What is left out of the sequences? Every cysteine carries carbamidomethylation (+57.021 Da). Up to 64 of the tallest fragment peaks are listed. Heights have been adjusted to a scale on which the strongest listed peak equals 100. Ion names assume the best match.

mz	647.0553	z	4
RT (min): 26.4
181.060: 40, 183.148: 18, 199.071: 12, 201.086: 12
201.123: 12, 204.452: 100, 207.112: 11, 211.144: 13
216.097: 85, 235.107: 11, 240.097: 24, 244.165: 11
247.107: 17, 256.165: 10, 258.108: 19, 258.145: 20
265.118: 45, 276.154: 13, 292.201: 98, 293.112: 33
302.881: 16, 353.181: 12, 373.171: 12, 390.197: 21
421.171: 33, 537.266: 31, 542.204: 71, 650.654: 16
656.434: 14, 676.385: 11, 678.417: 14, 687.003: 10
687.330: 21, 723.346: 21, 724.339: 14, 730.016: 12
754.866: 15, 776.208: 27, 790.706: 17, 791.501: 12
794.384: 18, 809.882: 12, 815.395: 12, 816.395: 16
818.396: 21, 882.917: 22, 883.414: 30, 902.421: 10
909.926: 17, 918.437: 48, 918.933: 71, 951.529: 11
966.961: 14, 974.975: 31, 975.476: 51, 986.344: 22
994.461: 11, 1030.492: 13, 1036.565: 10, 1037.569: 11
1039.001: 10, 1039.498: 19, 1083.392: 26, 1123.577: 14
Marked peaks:
276.154,y2+ +EK
390.197,y3+ +N
537.266,y4+ +F
723.346,y5+ +W
794.384,y6+ +A
994.461,y8+ +AE
818.396,y13++
882.917,y14++ +E
918.437,y15++ +A
974.975,y16++ +L
1039.001,y17++ +Q
216.097,b2+ +SQ
258.145,y2-H2O+
373.171,y3-NH3+
809.882,y13-NH3++
909.926,y15-NH3++
1030.492,y17-NH3++
199.071,b2-NH3+
421.171,internal QYE
883.414,y14++ isotope
918.933,y15++ isotope
975.476,y16++ isotope
1039.498,y17++ isotope
Best hit: SQYEQLAEQNRKDAEAWFNEK as its M+1 isotope
ID confidence: 85%
Runners-up: another sequence or form (confidence 15%)
Chemical formula: C112H166N32O39
Source protein: Keratin, type I cytoskeletal 10 (KRT10, P13645)
Protein positions: 323-343
Species: Homo sapiens
Residues the ladder does not order: S1-Q2, Y3-E4, Q9-D13, A14-E15, E20-K21

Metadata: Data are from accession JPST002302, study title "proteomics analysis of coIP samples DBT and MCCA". Sample from Mus musculus. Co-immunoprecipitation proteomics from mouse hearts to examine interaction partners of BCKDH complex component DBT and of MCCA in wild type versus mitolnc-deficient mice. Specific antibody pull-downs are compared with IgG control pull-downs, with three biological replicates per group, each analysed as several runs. Recorded for this sample: genotype: wild type; treatment: anti-MCCA antibody pull-down. Proteolysis was carried out with trypsin. Acquisition: HCD on Q Exactive.